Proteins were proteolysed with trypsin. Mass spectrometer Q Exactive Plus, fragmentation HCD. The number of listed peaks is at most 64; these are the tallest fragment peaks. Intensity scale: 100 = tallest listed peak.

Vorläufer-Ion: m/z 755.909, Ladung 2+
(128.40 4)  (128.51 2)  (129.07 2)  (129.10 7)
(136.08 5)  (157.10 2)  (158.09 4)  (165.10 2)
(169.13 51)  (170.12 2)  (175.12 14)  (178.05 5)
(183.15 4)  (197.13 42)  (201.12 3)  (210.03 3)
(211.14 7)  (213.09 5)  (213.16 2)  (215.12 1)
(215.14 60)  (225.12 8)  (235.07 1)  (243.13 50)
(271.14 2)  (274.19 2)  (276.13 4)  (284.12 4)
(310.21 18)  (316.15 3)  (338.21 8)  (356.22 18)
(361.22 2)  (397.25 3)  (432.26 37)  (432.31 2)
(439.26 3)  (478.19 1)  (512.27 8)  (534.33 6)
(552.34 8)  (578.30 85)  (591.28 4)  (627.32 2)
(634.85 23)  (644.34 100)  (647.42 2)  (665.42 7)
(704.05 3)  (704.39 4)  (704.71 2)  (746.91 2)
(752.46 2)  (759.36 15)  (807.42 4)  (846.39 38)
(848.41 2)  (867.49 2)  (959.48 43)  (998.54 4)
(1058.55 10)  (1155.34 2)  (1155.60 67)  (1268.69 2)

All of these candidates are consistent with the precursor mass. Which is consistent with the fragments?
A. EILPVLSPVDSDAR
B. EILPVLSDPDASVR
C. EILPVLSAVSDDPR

Answer: B
Ion types: b and y; matched: 14 for A, 19 for B and 14 for C.

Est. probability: 0.99
What each peak is: 158.09 y1-17, 169.13 internal PV-28, 175.12 y1, 183.15 internal LP-28, 197.13 internal PV, 201.12 internal LS, 211.14 internal LP, 213.09 internal DP, 213.16 internal VL, 215.14 a2, 225.12 b2-18, 243.13 b2, 274.19 y2, 284.12 internal PDA, 310.21 internal LPV, 316.15 internal LSD, 338.21 b3-18, 356.22 b3, 361.22 y3, 397.25 internal PVLS, 432.26 y4, 512.27 internal PVLSD, 534.33 b5-18, 552.34 b5, 578.30 y11^2, 634.85 y12^2, 644.34 y6, 665.42 b6, 746.91 precursor-18^2, 752.46 b7, 759.36 y7, 846.39 y8, 867.49 b8, 959.48 y9, 1058.55 y10, 1155.60 y11, 1268.69 y12